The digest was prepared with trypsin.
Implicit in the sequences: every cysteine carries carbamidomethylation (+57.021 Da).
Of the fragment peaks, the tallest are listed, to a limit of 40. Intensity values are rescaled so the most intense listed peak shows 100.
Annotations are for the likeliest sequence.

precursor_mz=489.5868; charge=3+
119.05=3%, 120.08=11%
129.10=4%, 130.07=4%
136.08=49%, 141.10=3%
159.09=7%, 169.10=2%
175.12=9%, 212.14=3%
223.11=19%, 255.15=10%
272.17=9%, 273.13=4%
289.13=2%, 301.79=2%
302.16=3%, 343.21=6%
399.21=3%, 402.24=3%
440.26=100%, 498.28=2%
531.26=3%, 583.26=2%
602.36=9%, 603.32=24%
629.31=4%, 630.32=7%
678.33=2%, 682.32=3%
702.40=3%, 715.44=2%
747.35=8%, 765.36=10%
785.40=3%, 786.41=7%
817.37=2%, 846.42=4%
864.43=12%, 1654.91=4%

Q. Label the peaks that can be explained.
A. 175.12 -> y1 | 272.17 -> y2 | 343.21 -> y3 | 440.26 -> y4 | 603.32 -> y5 | 302.16 -> y5(2+) | 702.40 -> y6 | 289.13 -> b2 | 531.26 -> b4 | 678.33 -> b5 | 765.36 -> b6 | 864.43 -> b7 | 255.15 -> y2-17 | 747.35 -> b6-18 | 846.42 -> b7-18 | 141.10 -> internal PA-28 | 169.10 -> internal PA | 120.08 -> F immonium | 136.08 -> Y immonium

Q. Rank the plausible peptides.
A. CKLEFSVYPAPR (99%)